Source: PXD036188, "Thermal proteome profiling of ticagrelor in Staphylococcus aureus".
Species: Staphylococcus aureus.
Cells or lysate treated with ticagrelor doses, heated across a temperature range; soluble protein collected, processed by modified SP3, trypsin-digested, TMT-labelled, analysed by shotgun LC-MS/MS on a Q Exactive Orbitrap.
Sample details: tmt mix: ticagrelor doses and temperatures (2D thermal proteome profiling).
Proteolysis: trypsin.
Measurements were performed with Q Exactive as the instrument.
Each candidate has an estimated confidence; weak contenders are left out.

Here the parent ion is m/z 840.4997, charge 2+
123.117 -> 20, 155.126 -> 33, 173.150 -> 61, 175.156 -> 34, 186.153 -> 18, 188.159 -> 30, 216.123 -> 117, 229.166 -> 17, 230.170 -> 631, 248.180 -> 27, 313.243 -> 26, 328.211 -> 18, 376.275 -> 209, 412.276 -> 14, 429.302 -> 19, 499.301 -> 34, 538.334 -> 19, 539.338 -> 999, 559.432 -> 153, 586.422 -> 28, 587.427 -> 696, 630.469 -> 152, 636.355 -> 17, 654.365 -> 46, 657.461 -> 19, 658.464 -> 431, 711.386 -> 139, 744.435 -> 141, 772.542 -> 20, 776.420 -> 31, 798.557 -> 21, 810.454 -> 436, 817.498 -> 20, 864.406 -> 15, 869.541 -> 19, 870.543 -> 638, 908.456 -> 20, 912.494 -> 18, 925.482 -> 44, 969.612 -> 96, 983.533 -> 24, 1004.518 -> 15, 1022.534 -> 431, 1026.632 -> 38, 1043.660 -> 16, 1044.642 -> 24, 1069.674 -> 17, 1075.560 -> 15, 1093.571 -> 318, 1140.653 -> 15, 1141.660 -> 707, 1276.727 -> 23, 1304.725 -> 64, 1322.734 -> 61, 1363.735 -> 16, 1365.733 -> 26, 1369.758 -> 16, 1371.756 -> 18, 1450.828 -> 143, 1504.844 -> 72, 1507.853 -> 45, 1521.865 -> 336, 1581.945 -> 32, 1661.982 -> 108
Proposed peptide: (tmt)-K(tmt)APDVGDYK(tmt)
Probability: 0.99
Not ruled out: none
PTMs: a TMT 6/10/11-plex tag on the N-terminus, a TMT 6/10/11-plex tag on K1 and a TMT 6/10/11-plex tag on K9
Calculated mass: 1678.9863 Da
Precursor mass error: -0.8 ppm
Share of listed intensity explained: 78%
Bonds covered: 8 of 8
Protein: Iron-sulfur cluster assembly SufBD family protein SAV0846 (SAV0846, Q99VF9)
Location: 4-12
Protein's organism: Staphylococcus aureus
Precursor neutral mass: 1678.985 Da
Residues whose order the peaks leave open: none
Interpreted peaks: 230.170 is whole tag; 376.275 is y1; 539.338 is y2; 559.432 is a1; 587.427 is b1; 630.469 is a2; 636.355 is y3-H2O; 654.365 is y3; 658.464 is b2; 711.386 is y4; 810.454 is y5; 870.543 is b4; 908.456 is y6-NH3; 925.482 is y6; 969.612 is b5; 1004.518 is y7-H2O; 1022.534 is y7; 1026.632 is b6; 1075.560 is y8-H2O; 1093.571 is y8; 1141.660 is b7; 1276.727 is a8; 1304.725 is b8